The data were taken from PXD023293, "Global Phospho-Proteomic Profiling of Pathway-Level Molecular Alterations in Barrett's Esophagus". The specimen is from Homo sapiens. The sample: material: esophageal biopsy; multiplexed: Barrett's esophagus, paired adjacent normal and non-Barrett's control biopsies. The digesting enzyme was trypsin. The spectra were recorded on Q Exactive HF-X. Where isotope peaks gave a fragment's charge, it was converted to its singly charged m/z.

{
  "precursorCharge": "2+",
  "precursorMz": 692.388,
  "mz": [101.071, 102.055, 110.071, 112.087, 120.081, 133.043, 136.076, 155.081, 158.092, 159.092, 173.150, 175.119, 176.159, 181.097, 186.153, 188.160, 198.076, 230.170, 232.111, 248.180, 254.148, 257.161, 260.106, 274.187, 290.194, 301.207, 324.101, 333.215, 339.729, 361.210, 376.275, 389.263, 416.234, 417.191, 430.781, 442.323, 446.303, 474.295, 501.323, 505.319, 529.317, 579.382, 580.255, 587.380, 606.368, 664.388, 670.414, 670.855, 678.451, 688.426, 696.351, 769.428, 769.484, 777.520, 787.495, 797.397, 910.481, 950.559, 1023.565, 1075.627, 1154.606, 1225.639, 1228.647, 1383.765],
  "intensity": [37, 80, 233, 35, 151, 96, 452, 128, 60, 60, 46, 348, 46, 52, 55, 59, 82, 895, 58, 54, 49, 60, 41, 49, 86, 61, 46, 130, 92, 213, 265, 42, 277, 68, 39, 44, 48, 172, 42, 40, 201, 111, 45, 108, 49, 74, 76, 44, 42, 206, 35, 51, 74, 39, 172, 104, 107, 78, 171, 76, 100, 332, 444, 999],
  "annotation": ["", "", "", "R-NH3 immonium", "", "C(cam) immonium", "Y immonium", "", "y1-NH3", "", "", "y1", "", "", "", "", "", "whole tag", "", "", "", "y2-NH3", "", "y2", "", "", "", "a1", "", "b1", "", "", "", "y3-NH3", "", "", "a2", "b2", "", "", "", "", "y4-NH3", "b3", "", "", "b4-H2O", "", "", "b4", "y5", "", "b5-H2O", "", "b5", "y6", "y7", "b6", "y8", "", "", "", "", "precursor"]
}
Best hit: (tmt)-MLLTVYC(cam)VR
Conf.: favoured, 80%
Also possible: (tmt)-MLITVYC(cam)VR (outside chance, 20%)
These differ only by I and L, which have the same mass.
Precursor neutral mass: 1382.761 Da